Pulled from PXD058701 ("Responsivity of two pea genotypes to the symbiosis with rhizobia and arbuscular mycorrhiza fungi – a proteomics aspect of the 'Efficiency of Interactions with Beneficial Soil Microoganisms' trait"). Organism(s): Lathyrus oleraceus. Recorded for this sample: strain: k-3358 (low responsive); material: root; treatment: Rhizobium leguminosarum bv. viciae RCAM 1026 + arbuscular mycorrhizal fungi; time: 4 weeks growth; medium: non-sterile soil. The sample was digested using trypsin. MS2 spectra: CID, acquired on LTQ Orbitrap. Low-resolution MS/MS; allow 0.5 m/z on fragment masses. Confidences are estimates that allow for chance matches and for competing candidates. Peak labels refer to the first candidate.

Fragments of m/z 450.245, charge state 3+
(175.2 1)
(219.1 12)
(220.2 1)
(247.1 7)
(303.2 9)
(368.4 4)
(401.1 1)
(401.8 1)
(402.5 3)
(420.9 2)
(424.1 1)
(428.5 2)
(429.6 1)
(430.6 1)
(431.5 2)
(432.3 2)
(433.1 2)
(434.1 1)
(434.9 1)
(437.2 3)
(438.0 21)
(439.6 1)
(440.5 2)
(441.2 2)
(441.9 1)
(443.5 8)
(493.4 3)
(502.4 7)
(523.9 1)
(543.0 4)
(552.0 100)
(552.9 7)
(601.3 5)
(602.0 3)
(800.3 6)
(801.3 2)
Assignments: 303.2 y2 | 438.0 y7++ | 502.4 y8++ | 552.0 y9++ | 368.4 y9+++ | 601.3 y10++ | 247.1 b2 | 402.5 b7++ | 493.4 y8-H2O++ | 219.1 a2
Sequence: FVVEKAEQDKR (confidence 99%)
Modified residues: none | Calculated monoisotopic mass: 1347.7147 Da | Cleavages seen: 6 of 10 | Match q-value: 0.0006